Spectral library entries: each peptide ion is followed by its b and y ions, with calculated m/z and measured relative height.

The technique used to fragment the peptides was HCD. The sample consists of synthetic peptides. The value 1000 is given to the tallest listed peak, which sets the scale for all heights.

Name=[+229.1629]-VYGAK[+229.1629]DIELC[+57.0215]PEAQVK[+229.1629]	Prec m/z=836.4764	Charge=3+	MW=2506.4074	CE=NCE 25
mz	RelativeIntensity	ion
329.239	110	b1
376.276	190	y1
450.771	150	y6^2
475.344	90	y2
489.313	40	b5^2
492.302	40	b2
530.787	90	y7^2
546.826	490	b6^2
603.368	150	b7^2
667.890	350	b8^2
674.440	160	y4
724.432	370	b9^2
803.482	90	y5
804.447	1000	b10^2
900.535	610	y6
917.495	160	b12^2
953.013	140	b13^2
1008.564	70	y14^2
1017.043	130	b14^2
1060.566	170	y7
1066.577	130	b15^2
1090.095	160	y15^2
1092.645	30	b6
1173.650	110	y8
1302.693	50	y9
1334.772	40	b8
1415.777	130	y10
1447.856	60	b9
1607.887	50	b10

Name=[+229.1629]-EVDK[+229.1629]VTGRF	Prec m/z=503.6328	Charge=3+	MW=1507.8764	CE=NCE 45
mz	RelativeIntensity	ion
166.086	240	y1
322.187	70	y2
359.213	660	b1
379.209	120	y3
458.281	290	b2
465.787	1000	b4^2
468.795	310	y6^2
480.257	180	y4
515.321	280	b5^2
526.309	30	y7^2
565.845	130	b6^2
573.308	990	b3
575.843	100	y8^2
579.325	90	y5
594.355	250	b7^2

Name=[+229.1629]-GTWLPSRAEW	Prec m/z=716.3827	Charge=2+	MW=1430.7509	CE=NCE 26
mz	RelativeIntensity	ion
205.097	120	y1
287.192	100	b1
334.140	30	y2
388.239	170	b2
405.177	30	y3
514.298	310	b7^2
549.817	80	b8^2
561.278	30	y4
574.319	280	b3
614.338	1000	b9^2
687.403	910	b4
745.363	490	y6
858.447	150	y7
1044.526	140	y8
1145.574	70	y9